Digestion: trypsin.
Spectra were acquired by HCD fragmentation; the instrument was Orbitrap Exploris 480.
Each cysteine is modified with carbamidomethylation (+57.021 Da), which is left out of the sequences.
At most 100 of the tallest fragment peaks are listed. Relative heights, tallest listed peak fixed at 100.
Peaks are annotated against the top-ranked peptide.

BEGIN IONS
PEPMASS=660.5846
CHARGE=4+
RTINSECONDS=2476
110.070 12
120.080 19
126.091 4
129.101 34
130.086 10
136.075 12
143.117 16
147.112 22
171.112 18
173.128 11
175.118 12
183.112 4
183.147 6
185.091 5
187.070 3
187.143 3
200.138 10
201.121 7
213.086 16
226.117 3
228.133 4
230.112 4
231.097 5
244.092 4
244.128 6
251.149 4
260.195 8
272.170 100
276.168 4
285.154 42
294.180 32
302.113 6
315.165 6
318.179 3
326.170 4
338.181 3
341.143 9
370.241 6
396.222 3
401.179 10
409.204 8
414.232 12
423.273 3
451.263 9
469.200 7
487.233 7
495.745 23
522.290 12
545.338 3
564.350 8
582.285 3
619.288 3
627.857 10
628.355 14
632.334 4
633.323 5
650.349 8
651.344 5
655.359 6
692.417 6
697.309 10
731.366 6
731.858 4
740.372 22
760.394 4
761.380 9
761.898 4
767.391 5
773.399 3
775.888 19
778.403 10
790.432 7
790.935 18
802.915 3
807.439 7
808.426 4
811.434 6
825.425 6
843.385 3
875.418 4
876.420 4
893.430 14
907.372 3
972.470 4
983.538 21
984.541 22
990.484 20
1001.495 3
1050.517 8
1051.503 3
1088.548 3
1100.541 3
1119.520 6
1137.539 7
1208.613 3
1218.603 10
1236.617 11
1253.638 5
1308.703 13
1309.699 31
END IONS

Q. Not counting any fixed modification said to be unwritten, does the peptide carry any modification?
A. None to report.

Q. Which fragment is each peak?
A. 129.101 is y1-H2O | 294.180 is y2 | 495.745 is y8++ | 147.112 is y1 | 740.372 is b13++ | 990.484 is y8 | 775.888 is b14++ | 120.080 is Imm-F | 893.430 is y7 | 110.070 is Imm-H | 522.290 is y4 | 414.232 is int(VKDA) | 1236.617 is b11 | 173.128 is a2 | 130.086 is y1-NH3 | 1218.603 is b11-H2O | 697.309 is int(PDQQLD) | 778.403 is y6 | 451.263 is b4 | 341.143 is int(PDQ) | 761.380 is y6-NH3 | 564.350 is b5 | 1050.517 is b9 | 409.204 is y3 | 650.349 is y5 | 1137.539 is b10 | 201.121 is b2 | 807.439 is b7 | 469.200 is int(PDQQ) | 487.233 is y8-NH3++ | 825.425 is b15++ | 315.165 is int(KDA) | 731.366 is b13-H2O++ | 633.323 is y5-NH3 | 632.334 is y5-H2O | 972.470 is y8-H2O | 183.112 is b2-H2O | 276.168 is y2-H2O | 731.858 is b13-NH3++ | 760.394 is y6-H2O | 875.418 is y7-H2O | 338.181 is int(SLH) | 423.273 is a4 | 1208.613 is a11 | 582.285 is y20++++

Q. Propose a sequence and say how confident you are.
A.
- LSLHLQDQDSVKDAVPDQQLDFK (prob. 99%)